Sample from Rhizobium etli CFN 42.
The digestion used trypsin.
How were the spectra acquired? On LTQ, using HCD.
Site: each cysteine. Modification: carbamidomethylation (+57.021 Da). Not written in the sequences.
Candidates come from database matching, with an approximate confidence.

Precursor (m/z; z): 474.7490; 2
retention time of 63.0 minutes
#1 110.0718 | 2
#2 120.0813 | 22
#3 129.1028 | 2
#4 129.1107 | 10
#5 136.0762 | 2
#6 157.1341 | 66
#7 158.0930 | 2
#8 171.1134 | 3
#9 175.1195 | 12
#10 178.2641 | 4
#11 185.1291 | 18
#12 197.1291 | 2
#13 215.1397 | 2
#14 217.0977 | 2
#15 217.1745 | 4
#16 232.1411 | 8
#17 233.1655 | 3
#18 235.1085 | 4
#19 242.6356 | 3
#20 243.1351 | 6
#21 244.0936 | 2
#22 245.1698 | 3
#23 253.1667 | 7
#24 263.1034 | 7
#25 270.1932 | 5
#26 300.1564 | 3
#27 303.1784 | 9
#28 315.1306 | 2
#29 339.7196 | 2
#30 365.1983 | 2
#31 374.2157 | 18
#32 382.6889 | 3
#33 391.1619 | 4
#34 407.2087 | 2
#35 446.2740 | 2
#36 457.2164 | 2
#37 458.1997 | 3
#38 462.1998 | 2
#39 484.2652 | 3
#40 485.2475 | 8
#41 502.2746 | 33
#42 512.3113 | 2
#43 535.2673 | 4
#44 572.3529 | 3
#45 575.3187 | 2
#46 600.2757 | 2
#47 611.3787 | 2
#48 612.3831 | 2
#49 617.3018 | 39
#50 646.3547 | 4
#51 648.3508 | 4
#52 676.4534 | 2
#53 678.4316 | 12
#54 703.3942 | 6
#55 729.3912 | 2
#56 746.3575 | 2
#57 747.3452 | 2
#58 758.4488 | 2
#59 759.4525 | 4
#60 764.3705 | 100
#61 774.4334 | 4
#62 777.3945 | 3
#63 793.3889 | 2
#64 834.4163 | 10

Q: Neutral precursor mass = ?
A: 947.483 Da, i.e. (m/z − 1.00728) × 2.

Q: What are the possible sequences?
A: AIFDQAAGR
Confidence: very high

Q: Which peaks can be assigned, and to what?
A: imm. F (120.0813), a2 (157.1341), y1-NH3 (158.0930), y1 (175.1195), b2 (185.1291), y2 (232.1411), internal FD-CO (235.1085), internal DQ (244.0936), internal FD (263.1034), y3 (303.1784), internal DQA (315.1306), y4 (374.2157), y7^2 (382.6889), internal FDQ (391.1619), internal FDQA (462.1998), y5-NH3 (485.2475), y5 (502.2746), y6-NH3 (600.2757), y6 (617.3018), y7-H2O (746.3575), y7-NH3 (747.3452), y7 (764.3705)

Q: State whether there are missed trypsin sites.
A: Missed sites: 0.